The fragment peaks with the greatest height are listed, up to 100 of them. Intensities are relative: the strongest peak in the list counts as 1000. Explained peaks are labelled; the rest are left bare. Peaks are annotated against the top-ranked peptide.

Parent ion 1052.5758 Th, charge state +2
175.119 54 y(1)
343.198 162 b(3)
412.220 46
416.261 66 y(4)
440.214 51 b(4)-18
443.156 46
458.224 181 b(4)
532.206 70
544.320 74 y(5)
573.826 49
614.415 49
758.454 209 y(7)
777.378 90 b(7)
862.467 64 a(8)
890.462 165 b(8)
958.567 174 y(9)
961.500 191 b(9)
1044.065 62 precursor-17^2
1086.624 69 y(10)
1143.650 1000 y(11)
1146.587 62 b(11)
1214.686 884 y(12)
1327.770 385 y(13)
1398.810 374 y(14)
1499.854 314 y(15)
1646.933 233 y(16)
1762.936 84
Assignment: KVDDFTALAGQTVTLQAAVR (confidence 99%)
PTMs: none | Precursor mass error: +2.2 ppm | Bond coverage: 13 of 19 | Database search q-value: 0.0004 | Source protein: Titin (Ttn, A2ASS6) | Location: 4817-4836 | Measured neutral mass: 2103.137 Da | Residues the ladder does not order: K1-D3, T12-V13, T14-L15, A17-V19

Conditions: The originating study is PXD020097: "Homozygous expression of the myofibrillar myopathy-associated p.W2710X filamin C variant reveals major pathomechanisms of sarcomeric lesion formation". Sample: Mus musculus. Sample details: material: soleus muscle fiber sarcoplasm, laser-microdissected; extract: tryptic digest. Protease: trypsin. Acquisition was done on Q Exactive.